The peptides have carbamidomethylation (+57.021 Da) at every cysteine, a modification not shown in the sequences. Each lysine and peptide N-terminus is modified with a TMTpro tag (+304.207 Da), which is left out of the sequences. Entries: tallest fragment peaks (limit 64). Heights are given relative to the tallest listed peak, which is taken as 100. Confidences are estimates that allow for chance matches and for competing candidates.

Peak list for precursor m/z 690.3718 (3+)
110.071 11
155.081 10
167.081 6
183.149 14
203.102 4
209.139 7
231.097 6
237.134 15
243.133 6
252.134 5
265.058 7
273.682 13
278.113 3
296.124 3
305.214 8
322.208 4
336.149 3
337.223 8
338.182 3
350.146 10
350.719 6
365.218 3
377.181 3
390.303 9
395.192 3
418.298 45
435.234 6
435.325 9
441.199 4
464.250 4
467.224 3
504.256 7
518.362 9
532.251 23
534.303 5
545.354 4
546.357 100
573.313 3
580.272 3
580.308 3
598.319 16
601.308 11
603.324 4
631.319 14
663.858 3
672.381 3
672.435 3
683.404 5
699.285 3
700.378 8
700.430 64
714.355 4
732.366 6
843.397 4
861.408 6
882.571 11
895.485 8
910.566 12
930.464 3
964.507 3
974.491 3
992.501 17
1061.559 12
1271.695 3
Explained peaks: 598.319 (y5); 895.485 (y8 +PTV); 580.272 (y10^2+ +PS[+79.9663]); 418.298 (b1 +L); 546.357 (b2 +Q); 700.430 (b4 +PG); 910.566 (b6 +PL); 243.133 (y2-H2O); 580.308 (y5-H2O); 964.507 (y9-H3PO4); 1061.559 (y10-H3PO4); 683.404 (b4-NH3); 390.303 (a1); 518.362 (a2); 672.435 (a4); 882.571 (a6); 155.081 (internal PG); 203.102 (internal TE-CO); 209.139 (internal VH-CO); 231.097 (internal TE); 237.134 (internal VH); 252.134 (internal PGP); 265.058 (internal PS[+79.9663]); 338.182 (internal TVH); 365.218 (internal PGPL); 435.234 (internal PTVH); 467.224 (internal HVTE); 534.303 (internal PTVHV); 699.285 (internal PS[+79.9663]PTVH); 110.071 (imm(H)); 305.214 (tag ion)
Candidate peptides:
- LQPGPLPS[+79.9663]PTVHVTEL, high, 98%
Molecular formula: C85[13C]7H151N20[15N]2O29P
Calculated monoisotopic mass: 2068.0930 Da
Precursor error: +0.3 ppm
Share of listed intensity explained: 65%
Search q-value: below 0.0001
From protein: Wilms tumor protein 1-interacting protein (WTIP, A6NIX2)
Residues: 415-430
Precursor neutral mass: 2068.094 Da

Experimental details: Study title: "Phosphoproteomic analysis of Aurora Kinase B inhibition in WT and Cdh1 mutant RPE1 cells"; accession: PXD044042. The sample originates from Homo sapiens. Cleavage enzyme: trypsin. Note that the data were acquired on Orbitrap Eclipse with HCD fragmentation.